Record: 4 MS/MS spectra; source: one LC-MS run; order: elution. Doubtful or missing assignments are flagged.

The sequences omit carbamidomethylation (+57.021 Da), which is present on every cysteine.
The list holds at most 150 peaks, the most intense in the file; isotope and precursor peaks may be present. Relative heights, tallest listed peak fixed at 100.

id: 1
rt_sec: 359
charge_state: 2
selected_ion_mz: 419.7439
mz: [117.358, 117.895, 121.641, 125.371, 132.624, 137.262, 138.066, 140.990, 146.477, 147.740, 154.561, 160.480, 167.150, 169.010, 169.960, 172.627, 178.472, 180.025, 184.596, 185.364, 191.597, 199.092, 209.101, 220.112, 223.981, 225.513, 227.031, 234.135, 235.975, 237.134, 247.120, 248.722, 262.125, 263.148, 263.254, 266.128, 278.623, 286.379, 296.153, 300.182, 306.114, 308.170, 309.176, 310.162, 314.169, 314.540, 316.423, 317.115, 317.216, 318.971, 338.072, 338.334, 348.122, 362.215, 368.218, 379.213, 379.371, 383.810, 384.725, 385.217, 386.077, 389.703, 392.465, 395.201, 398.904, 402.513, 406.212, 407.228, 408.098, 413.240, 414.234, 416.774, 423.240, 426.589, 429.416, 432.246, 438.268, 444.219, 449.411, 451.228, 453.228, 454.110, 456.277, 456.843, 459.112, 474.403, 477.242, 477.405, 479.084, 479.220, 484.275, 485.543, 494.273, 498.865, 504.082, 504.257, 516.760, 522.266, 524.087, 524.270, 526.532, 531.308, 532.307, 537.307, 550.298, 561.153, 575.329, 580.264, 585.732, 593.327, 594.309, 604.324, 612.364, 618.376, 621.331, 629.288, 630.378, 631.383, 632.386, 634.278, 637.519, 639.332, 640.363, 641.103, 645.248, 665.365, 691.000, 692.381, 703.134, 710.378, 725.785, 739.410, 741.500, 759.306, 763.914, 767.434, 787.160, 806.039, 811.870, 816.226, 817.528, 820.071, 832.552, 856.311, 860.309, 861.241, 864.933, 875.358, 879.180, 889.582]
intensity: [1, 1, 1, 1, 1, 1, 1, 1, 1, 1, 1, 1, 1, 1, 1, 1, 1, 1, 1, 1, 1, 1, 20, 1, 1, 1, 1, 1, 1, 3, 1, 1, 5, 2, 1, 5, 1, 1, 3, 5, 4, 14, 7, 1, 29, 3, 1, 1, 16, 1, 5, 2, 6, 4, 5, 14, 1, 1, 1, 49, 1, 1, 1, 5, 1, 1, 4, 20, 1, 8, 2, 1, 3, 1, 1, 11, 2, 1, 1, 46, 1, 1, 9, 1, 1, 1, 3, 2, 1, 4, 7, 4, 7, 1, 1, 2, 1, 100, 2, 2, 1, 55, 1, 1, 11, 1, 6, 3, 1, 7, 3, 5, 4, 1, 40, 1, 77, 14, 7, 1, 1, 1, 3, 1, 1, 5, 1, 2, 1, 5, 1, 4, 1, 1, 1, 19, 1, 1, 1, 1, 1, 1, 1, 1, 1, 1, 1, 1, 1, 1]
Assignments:
- 522.266: b5
- 630.378: y6
- 531.308: y5
- 451.228: internal-HVVD
- 621.331: b6
- 314.169: internal-VVD
- 209.101: b2
- 767.434: y7
- 317.216: y3
- 308.170: b3
- 631.383: y6 iso1
- 432.246: y4
- 413.240: internal-VVDV
- 309.176: b3 iso1
- 632.386: y6 iso2
- 612.364: y6-H2O
- 237.134: internal-HV
- 692.381: b7
- 504.257: b5-H2O
- 414.234: y4-H2O
- 532.307: y5 iso1
Peptide: AHVVDVAK, 90%
Calculated mass: 837.4709 Da

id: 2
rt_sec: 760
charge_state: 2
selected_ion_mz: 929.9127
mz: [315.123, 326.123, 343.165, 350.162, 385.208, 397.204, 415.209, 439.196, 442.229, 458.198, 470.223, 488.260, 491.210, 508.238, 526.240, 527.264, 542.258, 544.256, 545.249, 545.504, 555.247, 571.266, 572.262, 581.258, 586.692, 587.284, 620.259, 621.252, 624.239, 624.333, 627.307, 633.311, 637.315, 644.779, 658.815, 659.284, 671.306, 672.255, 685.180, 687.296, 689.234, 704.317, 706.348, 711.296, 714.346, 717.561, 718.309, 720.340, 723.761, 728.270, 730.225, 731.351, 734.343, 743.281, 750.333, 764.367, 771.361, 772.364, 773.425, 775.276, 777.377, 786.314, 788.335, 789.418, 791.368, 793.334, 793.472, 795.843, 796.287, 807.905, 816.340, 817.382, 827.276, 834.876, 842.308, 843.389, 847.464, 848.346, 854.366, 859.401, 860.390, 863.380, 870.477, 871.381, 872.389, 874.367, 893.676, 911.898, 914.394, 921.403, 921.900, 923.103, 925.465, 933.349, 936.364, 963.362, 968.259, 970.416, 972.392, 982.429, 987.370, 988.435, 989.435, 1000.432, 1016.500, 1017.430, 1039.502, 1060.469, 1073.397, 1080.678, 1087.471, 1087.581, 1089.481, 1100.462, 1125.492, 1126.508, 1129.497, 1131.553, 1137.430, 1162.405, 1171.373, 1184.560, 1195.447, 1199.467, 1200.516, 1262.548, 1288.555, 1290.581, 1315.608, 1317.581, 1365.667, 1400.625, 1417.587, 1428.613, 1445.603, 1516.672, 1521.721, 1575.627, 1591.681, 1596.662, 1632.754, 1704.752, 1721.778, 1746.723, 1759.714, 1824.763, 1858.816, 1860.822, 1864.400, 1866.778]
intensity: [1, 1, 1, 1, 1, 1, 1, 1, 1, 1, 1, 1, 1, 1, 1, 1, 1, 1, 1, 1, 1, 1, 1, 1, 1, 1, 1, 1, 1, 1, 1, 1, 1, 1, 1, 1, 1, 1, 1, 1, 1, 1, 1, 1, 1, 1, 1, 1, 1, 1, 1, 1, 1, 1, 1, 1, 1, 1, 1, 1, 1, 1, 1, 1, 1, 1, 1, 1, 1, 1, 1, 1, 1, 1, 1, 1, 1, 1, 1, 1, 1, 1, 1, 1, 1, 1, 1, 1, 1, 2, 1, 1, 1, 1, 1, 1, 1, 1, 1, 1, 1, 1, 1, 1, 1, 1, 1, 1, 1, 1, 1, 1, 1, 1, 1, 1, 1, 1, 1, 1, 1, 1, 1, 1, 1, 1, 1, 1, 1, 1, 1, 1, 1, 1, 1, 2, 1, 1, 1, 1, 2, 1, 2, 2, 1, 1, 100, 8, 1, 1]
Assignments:
- 1858.816: precursor
- 1516.672: y12
- 921.403: precursor-NH3++
- 659.284: y5
- 859.401: y7
- 571.266: b5
- 544.256: y4
- 1125.492: y9
- 988.435: y8
- 1000.432: b8
- 734.343: b6
- 843.389: b14-H2O++
- 644.779: y10++
- 415.209: y3
- 1288.555: y10
- 442.229: b4
- 343.165: b3
- 970.416: y8-H2O
- 1417.587: y11
- 816.340: y13++
- 921.900: precursor-NH3++ iso1
- 750.333: y12-NH3++
- 788.335: b13++
- 989.435: y8 iso1
- 982.429: b8-H2O
- 526.240: y4-H2O
- 1087.471: b9
- 854.366: b7-NH3
- 397.204: y3-H2O
- 871.381: b7
Peptide: LNDVEYHESIDEMKH, 60%; or another sequence or form, 40%

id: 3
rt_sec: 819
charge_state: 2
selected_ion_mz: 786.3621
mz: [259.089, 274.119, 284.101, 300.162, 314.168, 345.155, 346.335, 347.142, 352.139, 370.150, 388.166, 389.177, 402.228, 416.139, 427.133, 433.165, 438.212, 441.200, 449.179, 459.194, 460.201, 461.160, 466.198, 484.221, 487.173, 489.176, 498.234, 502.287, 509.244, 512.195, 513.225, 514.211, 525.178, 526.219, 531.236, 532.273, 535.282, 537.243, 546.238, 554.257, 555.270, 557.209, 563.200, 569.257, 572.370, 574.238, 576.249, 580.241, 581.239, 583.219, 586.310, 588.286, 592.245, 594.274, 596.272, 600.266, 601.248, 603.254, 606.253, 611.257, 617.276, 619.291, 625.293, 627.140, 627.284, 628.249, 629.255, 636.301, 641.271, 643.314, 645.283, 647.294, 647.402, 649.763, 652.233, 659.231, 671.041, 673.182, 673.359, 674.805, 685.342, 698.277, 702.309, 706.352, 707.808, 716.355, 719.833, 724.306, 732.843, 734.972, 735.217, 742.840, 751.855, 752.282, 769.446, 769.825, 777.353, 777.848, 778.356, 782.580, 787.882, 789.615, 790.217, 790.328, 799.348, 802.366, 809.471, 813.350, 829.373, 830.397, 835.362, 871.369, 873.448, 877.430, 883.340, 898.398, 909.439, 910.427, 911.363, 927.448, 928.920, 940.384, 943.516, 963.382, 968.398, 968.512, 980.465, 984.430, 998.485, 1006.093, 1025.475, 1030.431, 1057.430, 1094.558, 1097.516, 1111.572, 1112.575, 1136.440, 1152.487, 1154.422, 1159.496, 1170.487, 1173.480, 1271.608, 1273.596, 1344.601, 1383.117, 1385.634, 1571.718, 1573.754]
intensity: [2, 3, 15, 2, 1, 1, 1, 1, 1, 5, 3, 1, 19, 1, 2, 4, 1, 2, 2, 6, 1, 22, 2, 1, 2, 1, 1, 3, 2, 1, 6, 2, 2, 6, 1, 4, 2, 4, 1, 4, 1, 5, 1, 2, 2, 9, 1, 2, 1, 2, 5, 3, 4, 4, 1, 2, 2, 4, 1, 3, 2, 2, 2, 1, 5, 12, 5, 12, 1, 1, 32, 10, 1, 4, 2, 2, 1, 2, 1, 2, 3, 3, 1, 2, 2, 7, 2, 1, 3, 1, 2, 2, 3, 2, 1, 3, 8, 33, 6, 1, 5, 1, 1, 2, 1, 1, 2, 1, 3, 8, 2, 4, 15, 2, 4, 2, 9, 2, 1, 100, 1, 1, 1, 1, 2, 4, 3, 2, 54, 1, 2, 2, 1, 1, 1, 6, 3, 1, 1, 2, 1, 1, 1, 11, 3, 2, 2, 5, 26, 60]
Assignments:
- 927.448: y10
- 998.485: y11
- 777.848: precursor-NH3++
- 645.283: b5
- 1571.718: precursor
- 461.160: b3
- 402.228: y4
- 284.101: b2-NH3
- 628.249: b5-NH3
- 636.301: y13++
- 1271.608: y13
- 574.238: b4
- 909.439: y10-H2O
- 777.353: precursor-H2O++
- 830.397: y9
- 716.355: y8
- 778.356: precursor-NH3++ iso1
- 526.219: internal-PNAGGE
- 1111.572: y12
- 629.255: b5-NH3 iso1
- 557.209: b4-NH3
- 1385.634: y14
- 433.165: a3
- 1112.575: y12 iso1
- 388.166: internal-NCL
- 980.465: y11-H2O
- 588.286: y6
- 274.119: internal-CL
- 984.430: b9
- 910.427: y10-NH3
- 345.155: internal-CLA
- 1152.487: b11-H2O
- 1170.487: b11
- 1094.558: y12-NH3
- 724.306: b6-H2O
Peptide: WNCLAPNAGGEPTGK, 99%
Calculated mass: 1570.7198 Da

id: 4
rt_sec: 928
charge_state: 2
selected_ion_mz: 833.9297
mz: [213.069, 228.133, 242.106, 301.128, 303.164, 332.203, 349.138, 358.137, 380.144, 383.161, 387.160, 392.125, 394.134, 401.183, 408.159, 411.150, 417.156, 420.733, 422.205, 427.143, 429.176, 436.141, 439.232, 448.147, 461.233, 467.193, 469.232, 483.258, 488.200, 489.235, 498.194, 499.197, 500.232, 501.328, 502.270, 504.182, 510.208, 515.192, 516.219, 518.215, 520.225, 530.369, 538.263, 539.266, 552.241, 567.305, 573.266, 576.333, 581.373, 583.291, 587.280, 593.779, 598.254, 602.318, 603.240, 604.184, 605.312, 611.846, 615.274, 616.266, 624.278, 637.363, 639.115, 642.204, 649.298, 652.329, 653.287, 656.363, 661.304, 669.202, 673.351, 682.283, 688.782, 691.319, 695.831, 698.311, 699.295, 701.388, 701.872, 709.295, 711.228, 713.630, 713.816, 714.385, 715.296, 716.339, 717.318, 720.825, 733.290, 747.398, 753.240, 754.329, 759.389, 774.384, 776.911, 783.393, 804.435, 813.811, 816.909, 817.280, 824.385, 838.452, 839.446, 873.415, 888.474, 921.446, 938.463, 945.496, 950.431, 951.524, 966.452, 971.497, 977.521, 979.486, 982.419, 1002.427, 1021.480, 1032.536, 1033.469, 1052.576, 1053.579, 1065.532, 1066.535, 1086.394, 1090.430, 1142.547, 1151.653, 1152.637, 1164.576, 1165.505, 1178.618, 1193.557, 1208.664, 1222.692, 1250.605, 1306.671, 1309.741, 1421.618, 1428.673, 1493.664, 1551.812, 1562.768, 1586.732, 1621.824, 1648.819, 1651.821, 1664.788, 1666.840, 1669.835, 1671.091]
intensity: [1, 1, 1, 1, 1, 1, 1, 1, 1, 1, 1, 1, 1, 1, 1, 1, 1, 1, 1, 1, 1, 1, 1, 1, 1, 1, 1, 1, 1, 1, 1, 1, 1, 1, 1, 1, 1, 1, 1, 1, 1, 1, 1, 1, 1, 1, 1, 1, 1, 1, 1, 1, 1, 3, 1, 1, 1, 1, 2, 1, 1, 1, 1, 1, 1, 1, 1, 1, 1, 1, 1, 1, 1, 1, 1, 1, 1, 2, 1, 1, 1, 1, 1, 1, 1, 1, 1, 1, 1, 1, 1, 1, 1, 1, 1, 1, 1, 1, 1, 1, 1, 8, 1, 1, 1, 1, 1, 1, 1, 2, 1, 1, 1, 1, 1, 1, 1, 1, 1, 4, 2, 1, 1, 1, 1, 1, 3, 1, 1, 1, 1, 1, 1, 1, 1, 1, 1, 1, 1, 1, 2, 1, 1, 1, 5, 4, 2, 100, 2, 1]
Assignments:
- 1666.840: precursor
- 838.452: y7
- 1052.576: y9
- 1151.653: y10
- 602.318: y5
- 951.524: y8
- 1551.812: y14
- 701.388: y6
- 615.274: b6
- 1053.579: y9 iso1
- 498.194: b5-H2O
- 598.254: b6-NH3
- 489.235: y4
- 699.295: b7-NH3
- 576.333: y10++
- 1066.535: b10 iso1
- 1065.532: b10
- 358.137: b3
- 1306.671: b12
- 966.452: b9
- 1222.692: y11
- 698.311: b7-H2O
- 499.197: b5-H2O iso1
- 938.463: a9
- 673.351: b13-H2O++
- 611.846: y11++
- 1178.618: b11
Peptide: DNQSAVTIHVLQGER, 99%
Calculated mass: 1665.8434 Da

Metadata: The digesting enzyme was trypsin. Instrument | timsTOF Pro.